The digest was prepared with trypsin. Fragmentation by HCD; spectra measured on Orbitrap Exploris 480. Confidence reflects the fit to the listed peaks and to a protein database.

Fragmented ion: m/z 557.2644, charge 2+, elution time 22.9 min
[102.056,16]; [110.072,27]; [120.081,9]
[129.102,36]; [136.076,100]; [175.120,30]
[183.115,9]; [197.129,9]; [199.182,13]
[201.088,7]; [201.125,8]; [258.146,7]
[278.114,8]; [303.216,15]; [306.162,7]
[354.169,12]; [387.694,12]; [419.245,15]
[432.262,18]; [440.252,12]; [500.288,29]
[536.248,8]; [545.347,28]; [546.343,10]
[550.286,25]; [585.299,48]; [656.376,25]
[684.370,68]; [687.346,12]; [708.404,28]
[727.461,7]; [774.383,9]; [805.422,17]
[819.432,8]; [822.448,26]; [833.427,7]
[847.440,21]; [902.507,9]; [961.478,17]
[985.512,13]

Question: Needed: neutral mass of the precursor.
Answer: Using (m/z − 1.00728) × 2, the mass is 1112.514 Da.

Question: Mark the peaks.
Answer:
y1+: 175.120
y2+: 306.162
y3+: 419.245
y4+: 550.286
y5+: 687.346
y6+: 774.383
y6++: 387.694
a2+: 183.115
Imm-E: 102.056
Imm-H: 110.072

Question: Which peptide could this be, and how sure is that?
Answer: (pyro)-QVESHMLMR (prob. 99%)